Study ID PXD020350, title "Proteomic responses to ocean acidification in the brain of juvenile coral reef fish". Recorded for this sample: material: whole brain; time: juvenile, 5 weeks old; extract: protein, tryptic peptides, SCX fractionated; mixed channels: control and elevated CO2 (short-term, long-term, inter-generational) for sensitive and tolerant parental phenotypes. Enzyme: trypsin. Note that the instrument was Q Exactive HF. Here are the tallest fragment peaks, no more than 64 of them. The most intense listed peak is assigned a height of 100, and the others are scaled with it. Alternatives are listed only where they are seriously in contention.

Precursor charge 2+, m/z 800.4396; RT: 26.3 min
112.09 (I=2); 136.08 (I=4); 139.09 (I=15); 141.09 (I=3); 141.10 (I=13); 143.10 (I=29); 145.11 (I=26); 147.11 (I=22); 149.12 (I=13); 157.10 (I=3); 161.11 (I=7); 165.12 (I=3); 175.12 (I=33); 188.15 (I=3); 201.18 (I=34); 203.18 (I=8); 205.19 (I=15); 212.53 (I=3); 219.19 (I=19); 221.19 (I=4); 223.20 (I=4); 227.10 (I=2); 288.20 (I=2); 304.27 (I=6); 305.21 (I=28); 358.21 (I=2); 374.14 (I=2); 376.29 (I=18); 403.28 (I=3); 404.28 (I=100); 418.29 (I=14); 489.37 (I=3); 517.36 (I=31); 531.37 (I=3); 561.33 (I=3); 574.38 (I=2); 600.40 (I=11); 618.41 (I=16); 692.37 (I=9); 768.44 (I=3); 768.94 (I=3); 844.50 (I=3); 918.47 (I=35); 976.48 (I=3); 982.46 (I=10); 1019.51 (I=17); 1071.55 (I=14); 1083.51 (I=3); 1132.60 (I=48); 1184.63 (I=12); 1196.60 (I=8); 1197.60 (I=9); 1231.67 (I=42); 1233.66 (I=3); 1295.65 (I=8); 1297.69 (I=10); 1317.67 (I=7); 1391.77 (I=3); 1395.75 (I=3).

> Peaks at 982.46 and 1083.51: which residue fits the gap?
Measured gap 101.05 versus residue mass 101.05: a match to threonine (T).

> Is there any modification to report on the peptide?
Modified: yes (an iTRAQ 8-plex tag on the N-terminus and oxidation on M6).

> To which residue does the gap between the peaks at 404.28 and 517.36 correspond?
The step is 113.08; leucine or isoleucine (L/I) has residue mass 113.08 and matches it.

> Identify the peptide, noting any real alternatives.
(itraq8)-VLTPEM(ox)YASLR [0.99]

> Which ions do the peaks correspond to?
175.12 = y1 +R, 288.20 = y2 +L, 982.46 = y8, 1083.51 = y9 +T, 1196.60 = y10 +L, 404.28 = b1 +(itraq8)-V, 517.36 = b2 +L, 618.41 = b3 +T, 844.50 = b5 +PE, 692.37 = y6-CH4SO, 918.47 = y8-CH4SO, 1019.51 = y9-CH4SO, 1132.60 = y10-CH4SO, 600.40 = b3-H2O, 376.29 = a1, 489.37 = a2, 374.14 = int. PEM(ox), 112.09 = immonium R-NH3, 136.08 = immonium Y, 305.21 = intact tag, 1197.60 = y10 isotope

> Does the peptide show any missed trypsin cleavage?
None present.

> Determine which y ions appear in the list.
y1, y2, y8, y9 and y10.